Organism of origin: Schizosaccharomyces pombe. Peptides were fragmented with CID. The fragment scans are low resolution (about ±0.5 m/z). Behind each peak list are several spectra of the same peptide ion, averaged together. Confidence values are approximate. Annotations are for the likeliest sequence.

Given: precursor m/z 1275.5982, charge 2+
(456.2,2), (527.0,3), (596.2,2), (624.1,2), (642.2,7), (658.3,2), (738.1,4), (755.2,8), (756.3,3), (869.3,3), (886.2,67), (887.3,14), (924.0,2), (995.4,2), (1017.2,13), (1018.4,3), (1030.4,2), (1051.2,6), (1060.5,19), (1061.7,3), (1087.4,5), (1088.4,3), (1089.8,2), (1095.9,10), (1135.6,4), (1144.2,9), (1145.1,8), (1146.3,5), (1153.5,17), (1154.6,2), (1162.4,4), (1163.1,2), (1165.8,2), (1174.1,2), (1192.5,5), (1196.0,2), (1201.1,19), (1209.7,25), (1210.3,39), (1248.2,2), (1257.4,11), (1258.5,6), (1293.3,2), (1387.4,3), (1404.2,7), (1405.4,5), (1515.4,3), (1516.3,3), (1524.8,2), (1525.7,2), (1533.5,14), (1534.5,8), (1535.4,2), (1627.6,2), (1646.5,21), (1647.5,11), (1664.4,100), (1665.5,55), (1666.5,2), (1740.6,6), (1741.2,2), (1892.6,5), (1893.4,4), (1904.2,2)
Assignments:
y6: 658.3
y8 +PM: 886.2
y9 +M: 1017.2
y15: 1740.6
b9: 1162.4
b11 +IE: 1404.2
b12 +E: 1533.5
b13 +M: 1664.4
b15 +PM: 1892.6
b17++ +NI: 1060.5
b18++ +A: 1095.9
b19++ +D: 1153.5
b20++ +L: 1209.7
y8-NH3: 869.3
b9-H2O: 1144.2
b11-NH3: 1387.4
b12-H2O: 1515.4
b13-H2O: 1646.5
b10-H2O or y11-H2O: 1257.4
y8 isotope: 887.3
b12 isotope: 1534.5
b13 isotope: 1665.5
b15 isotope: 1893.4
Peptide: EIEQFYNTHIEEMPMNIADLI
Confidence in the match: confident
PTMs: none
Formula: C113H172N26O37S2
Monoisotopic mass: 2549.1818 Da
Protein: ATP-dependent RNA helicase eIF4A (tif1, P47943)
Location: 372-392